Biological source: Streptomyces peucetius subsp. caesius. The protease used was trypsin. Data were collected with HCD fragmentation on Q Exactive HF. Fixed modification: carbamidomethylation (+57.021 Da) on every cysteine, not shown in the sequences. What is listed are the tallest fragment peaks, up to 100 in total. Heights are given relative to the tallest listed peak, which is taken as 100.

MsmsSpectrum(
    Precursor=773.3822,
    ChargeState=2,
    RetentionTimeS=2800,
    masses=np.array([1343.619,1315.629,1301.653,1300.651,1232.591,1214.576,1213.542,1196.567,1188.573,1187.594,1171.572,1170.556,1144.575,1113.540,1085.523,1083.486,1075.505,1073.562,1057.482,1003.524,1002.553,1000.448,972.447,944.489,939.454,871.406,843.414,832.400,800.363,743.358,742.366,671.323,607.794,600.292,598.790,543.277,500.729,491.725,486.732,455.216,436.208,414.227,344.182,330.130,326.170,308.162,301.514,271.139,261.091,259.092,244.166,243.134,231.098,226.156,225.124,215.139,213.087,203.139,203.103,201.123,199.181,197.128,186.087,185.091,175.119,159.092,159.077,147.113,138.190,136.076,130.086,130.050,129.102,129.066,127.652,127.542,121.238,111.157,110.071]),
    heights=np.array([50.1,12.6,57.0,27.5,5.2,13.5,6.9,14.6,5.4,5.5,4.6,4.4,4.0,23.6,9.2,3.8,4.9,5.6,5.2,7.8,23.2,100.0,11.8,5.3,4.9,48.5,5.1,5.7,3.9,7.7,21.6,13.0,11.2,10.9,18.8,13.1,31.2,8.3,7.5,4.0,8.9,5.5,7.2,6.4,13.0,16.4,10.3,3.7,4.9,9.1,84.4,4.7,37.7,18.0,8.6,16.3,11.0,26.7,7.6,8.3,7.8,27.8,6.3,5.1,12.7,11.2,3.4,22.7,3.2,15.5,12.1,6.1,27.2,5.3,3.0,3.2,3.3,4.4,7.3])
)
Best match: AWRGEAAEELTEIA
Match probability: 0.50
Could also be: AWRGEAAEEITEIA (0.50)
Leucine and isoleucine cannot be told apart here.
Precursor neutral mass: 1544.750 Da
Peaks accounted for, taking the likeliest candidate: 159.092 (imm W), 203.139 (y2), 326.170 (ELT-18 internal), 330.130 (AEE internal), 344.182 (ELT internal), 414.227 (b3), 436.208 (b8(2+)), 491.725 (b9-18(2+)), 500.729 (b9(2+)), 598.790 (b11-18(2+)), 600.292 (b5), 607.794 (b11(2+)), 671.323 (b6), 742.366 (b7), 843.414 (a8), 871.406 (b8), 1000.448 (b9), 1075.505 (y10), 1113.540 (b10), 1196.567 (b11-18), 1214.576 (b11), 1315.629 (a12), 1343.619 (b12)